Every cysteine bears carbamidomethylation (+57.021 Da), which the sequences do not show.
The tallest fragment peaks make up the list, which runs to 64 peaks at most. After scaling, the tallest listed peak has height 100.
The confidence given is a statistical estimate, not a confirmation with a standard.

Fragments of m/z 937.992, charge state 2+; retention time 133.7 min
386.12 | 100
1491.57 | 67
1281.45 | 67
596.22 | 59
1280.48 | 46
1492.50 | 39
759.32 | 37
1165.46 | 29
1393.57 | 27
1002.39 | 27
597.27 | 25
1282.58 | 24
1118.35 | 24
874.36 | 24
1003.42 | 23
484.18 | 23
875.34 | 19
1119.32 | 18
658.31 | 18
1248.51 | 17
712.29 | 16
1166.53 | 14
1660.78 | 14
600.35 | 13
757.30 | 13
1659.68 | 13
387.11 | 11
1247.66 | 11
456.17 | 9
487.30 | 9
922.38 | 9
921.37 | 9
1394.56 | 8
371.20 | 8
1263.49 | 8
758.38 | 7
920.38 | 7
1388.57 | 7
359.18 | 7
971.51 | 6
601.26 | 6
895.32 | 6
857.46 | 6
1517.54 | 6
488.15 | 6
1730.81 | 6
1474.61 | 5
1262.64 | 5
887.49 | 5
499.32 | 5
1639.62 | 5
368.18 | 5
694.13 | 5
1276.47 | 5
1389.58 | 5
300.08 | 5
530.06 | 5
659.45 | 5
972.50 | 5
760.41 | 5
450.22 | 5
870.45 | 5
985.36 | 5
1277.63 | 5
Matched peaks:
y3 +ALR 359.18
y4 +Q 487.30
y5 +L 600.35
y8 +DAA 857.46
y9 +N 971.51
y10 +F 1118.35
y11 +E 1247.66
b7 757.30
b13 1388.57
b8-NH3 887.49
a4 386.12
y5 M+1 601.26
b7 M+1 758.38
y9 M+1 972.50
y10 M+1 1119.32
b13 M+1 1389.58
Putative peptide: DQVATLEFNDAALQALR
Assignment confidence: fairly high, 90%
Modifications: none
Chemical formula: C81H131N23O28
Taxon: Escherichia coli
Measured neutral mass: 1873.969 Da
Residues whose order the peaks leave open: D1-L6, D10-A12, A15-R17

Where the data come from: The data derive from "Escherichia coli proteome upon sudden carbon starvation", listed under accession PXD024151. Organism: Escherichia coli. Sample conditions: material: cells. Digestion protease: trypsin. The instrument was LTQ Orbitrap Elite, and the fragmentation method was CID. The fragment scans are low resolution (about ±0.5 m/z).